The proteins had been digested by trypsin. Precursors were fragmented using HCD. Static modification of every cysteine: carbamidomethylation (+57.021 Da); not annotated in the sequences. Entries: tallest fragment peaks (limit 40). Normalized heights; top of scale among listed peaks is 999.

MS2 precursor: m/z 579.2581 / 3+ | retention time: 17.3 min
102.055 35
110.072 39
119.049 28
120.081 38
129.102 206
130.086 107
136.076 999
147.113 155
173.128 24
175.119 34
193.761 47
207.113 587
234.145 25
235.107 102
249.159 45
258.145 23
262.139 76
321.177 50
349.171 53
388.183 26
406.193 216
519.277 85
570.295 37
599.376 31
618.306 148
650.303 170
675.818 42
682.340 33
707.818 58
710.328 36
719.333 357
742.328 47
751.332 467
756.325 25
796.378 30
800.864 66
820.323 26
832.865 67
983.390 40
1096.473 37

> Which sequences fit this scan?
  AYSDM[Oxidation]REANYIGSDK, probability 0.99

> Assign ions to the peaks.
102.055 (imm(E)); 129.102 (y1-H2O); 130.086 (y1-NH3); 136.076 (imm(Y)); 147.113 (y1); 207.113 (a2); 235.107 (b2); 258.145 (internal IGS); 262.139 (y2); 349.171 (y3); 388.183 (y4-H2O); 406.193 (y4); 519.277 (y5); 618.306 (y11-CH4SO++); 650.303 (y11++); 675.818 (y12-CH4SO++); 682.340 (y6); 707.818 (y12++); 719.333 (y13-CH4SO++); 742.328 (y13-H2O++); 751.332 (y13++); 796.378 (y7); 800.864 (y14-CH4SO++); 832.865 (y14++)

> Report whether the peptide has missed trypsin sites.
1 found, after R6.

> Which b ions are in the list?
b2.

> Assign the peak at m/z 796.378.
At m/z 796.378: y7, corresponding to the last 7 residues (NYIGSDK), charge 1+.